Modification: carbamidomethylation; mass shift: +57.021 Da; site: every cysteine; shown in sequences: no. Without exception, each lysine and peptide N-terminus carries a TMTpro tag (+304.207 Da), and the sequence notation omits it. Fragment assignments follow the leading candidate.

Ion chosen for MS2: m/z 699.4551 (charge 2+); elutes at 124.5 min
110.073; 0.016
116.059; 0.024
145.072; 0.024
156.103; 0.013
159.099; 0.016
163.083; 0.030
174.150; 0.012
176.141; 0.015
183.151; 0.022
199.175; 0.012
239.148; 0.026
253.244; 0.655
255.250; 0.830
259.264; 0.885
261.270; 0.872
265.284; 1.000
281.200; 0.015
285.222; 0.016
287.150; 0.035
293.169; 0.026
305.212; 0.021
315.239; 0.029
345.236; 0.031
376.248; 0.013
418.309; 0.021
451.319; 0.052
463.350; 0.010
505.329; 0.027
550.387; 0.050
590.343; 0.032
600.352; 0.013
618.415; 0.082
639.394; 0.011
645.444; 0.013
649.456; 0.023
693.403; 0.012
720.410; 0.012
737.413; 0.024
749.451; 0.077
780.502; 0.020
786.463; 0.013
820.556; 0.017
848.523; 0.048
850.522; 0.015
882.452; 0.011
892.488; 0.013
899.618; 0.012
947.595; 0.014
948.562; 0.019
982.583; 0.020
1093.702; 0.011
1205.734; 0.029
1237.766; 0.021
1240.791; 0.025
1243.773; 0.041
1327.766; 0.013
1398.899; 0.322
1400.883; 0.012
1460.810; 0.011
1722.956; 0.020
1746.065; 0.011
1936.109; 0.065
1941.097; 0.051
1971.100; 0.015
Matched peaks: {"451.319": "y1 +K", "550.387": "y2 +V", "649.456": "y3 +V", "780.502": "y4 +M", "505.329": "b2 +SL", "618.415": "b3 +L", "749.451": "b4 +M", "848.523": "b5 +V", "947.595": "b6 +V", "305.212": "cleaved tag"}
Sequences that fit:
1. SLLMVVK (confidence 50%)
2. none of these (confidence 50%)
Observed mass: 1396.896 Da

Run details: Organism: Cricetulus griseus. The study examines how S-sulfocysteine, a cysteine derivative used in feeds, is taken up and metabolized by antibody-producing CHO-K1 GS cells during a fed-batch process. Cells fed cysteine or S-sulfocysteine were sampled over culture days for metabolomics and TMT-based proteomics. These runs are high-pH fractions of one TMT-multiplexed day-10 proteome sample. Recorded for this sample: run type: fraction series; strain: CHO-K1 GS; material: cells; extract: tryptic peptides, high pH reversed-phase fraction; fraction: fraction 4. enzyme=trypsin. Recorded on timsTOF Pro.